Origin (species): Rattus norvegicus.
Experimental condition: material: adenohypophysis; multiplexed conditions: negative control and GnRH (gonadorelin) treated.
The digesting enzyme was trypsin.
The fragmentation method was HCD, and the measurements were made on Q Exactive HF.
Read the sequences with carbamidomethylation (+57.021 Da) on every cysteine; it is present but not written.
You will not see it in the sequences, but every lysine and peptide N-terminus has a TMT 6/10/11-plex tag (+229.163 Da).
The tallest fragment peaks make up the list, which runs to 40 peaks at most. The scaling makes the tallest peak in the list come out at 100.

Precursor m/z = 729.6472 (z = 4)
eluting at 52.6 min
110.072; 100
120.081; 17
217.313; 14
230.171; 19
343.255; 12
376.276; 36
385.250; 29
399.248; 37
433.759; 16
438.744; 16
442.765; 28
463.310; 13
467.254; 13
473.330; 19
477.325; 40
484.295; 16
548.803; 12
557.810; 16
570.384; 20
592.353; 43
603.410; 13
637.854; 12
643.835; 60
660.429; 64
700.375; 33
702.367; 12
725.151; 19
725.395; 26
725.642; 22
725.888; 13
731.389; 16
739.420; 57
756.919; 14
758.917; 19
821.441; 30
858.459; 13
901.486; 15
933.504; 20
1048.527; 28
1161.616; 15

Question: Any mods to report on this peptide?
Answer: No, there is none to report.

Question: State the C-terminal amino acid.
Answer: That is lysine (K).

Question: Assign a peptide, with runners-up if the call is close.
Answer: LLFGHSTEGDILELIDGHFDTK
Match confidence: 99%

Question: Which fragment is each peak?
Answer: 110.072 imm(H), 120.081 imm(F), 230.171 intact tag, 343.255 b1, 376.276 y1, 399.248 b5^2, 433.759 b6-H2O^2, 438.744 y5^2, 442.765 b6^2, 467.254 y6^2, 477.325 y2, 548.803 b8-H2O^2, 557.810 b8^2, 592.353 y3, 603.410 b3, 637.854 y9^2, 643.835 b10^2, 660.429 b4, 700.375 b11^2, 702.367 y10^2, 725.151 parent-H2O^4, 725.395 parent-NH3^4, 725.642 parent-NH3^4 iso1, 725.888 parent-NH3^4 iso2, 739.420 y4, 756.919 b12^2, 758.917 y11^2, 821.441 b13^2, 901.486 y14^2, 933.504 y6, 1048.527 y7, 1161.616 y8